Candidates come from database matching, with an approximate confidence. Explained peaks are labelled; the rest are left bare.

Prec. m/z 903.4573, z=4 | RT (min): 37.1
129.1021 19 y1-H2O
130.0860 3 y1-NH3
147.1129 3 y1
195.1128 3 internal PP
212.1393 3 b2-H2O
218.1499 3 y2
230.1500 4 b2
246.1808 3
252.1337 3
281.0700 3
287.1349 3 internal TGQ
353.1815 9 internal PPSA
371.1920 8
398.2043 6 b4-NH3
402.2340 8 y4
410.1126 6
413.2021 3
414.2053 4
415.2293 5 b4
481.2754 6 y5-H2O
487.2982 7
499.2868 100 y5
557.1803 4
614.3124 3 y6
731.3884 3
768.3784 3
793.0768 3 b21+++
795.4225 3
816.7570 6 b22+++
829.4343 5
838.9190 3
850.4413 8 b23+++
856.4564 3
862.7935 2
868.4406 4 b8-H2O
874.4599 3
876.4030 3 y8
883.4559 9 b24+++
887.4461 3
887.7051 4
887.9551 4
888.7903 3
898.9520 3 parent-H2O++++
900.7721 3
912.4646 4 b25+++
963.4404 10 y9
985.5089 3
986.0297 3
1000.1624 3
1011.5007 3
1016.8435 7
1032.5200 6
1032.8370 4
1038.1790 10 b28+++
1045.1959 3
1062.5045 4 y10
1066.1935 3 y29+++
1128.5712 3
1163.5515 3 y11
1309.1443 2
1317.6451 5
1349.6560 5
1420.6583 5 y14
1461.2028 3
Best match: KTGQPM(+15.99)INLYTDRETGKLKGEATVSFDDPPSAK
P(correct): 0.90
Could also be: none close
Modifications: oxidation on M6 | Elemental formula: C156H252N42O54S | Error: +0.4 ppm | Explained intensity: 65% | Backbone bonds with an ion: 13 of 32 | Source protein: RNA-binding protein FUS (FUS, P35637) | Position in protein: 316-348 | Species: Homo sapiens | Observed mass: 3609.800 Da

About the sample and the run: organism=Homo sapiens. Digestion of the proteins employed trypsin. Tandem mass spectra were obtained by HCD.